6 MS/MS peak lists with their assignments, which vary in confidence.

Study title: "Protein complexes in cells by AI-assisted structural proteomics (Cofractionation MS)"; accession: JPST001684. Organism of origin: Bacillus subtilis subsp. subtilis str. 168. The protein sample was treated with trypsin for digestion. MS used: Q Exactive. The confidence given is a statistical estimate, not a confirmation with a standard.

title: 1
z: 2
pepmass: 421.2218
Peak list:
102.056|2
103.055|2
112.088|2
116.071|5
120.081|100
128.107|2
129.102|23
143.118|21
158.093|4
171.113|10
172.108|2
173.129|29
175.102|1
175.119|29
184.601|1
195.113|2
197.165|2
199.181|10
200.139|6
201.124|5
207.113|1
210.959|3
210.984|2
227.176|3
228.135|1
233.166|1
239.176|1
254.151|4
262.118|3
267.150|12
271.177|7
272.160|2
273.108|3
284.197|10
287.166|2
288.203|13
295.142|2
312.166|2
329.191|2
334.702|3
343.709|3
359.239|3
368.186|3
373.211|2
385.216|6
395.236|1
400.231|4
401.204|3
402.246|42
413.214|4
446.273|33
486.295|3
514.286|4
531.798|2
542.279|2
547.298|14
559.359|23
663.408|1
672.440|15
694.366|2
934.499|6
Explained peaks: 112.09 -> immonium R-17; 120.08 -> immonium F; 158.09 -> y1-17; 175.12 -> y1; 267.15 -> a2; 295.14 -> b2; 312.17 -> y3-17; 329.19 -> y3; 400.23 -> y4; 547.30 -> y5; 694.37 -> y6
Likeliest peptide: FFFAPGR 85%
Modified residues: none
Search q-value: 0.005
Taxon: Bacillus subtilis

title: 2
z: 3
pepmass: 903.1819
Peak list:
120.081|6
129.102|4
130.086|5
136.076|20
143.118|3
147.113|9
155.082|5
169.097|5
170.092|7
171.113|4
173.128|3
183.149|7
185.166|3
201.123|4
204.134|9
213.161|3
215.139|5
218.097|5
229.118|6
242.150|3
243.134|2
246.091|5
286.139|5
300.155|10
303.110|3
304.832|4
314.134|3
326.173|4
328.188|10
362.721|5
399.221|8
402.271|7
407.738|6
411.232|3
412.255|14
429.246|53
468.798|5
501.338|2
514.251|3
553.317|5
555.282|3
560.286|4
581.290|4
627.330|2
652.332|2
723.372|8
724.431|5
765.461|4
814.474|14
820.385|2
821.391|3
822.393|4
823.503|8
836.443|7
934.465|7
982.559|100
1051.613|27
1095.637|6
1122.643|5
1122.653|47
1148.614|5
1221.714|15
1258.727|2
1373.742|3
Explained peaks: none
Likeliest peptide: no reliable match

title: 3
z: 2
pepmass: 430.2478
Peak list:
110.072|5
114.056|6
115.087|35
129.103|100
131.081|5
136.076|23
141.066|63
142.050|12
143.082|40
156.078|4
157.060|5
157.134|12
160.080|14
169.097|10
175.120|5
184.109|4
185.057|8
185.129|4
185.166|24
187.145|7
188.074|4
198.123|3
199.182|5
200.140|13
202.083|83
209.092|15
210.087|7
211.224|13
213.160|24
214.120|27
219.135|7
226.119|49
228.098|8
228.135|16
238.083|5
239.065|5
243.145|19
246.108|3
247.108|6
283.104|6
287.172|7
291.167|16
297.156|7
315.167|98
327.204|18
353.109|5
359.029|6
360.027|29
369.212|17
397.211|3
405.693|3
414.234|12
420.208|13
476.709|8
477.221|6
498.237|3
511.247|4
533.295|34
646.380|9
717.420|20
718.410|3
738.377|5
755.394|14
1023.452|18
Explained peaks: 115.09 -> a2; 129.10 -> y1-18; 143.08 -> b2; 214.12 -> b3; 291.17 -> y3; 327.20 -> b4; 420.21 -> y4; 533.30 -> y5; 646.38 -> y6; 717.42 -> y7
Likeliest peptide: AAAIIEGSK 85%
Modified residues: none
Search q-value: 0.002
Taxon: Bacillus subtilis

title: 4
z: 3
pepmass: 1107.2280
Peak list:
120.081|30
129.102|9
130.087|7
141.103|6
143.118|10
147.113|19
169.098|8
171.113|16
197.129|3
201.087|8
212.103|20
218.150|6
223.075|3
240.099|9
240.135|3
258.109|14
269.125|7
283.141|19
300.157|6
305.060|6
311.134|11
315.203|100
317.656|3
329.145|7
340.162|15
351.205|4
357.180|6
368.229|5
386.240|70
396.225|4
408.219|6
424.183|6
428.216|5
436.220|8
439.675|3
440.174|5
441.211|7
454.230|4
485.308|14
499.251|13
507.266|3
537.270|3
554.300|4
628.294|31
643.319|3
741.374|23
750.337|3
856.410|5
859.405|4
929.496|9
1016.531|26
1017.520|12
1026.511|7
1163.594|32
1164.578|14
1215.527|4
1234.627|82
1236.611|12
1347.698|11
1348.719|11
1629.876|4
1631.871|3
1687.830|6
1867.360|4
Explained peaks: none
Likeliest peptide: none found

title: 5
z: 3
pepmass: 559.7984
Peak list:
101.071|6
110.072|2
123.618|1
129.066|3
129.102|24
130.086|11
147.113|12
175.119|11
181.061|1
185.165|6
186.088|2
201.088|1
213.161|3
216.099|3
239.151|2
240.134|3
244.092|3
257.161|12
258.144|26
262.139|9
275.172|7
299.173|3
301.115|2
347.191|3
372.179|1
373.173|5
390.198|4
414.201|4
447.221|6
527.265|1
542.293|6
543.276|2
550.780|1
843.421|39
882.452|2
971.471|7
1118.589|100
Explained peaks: none
Likeliest peptide: unidentified

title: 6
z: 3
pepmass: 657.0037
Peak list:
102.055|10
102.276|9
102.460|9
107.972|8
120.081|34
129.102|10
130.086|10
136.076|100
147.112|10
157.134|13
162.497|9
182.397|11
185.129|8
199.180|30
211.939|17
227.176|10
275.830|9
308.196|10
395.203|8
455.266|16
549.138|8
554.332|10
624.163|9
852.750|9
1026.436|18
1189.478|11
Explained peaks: 102.06 -> immonium E; 120.08 -> immonium F; 129.10 -> y1-18; 130.09 -> y1-17; 136.08 -> immonium Y; 147.11 -> y1; 199.18 -> a2; 227.18 -> b2; 308.20 -> internal-LPP; 455.27 -> internal-PPLF; 554.33 -> internal-PPLFV; 1026.44 -> y8; 1189.48 -> y9
Likeliest peptide: ILPPLFVYDEQNEYTK 85%
Modified residues: none
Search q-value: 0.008
Taxon: Bacillus subtilis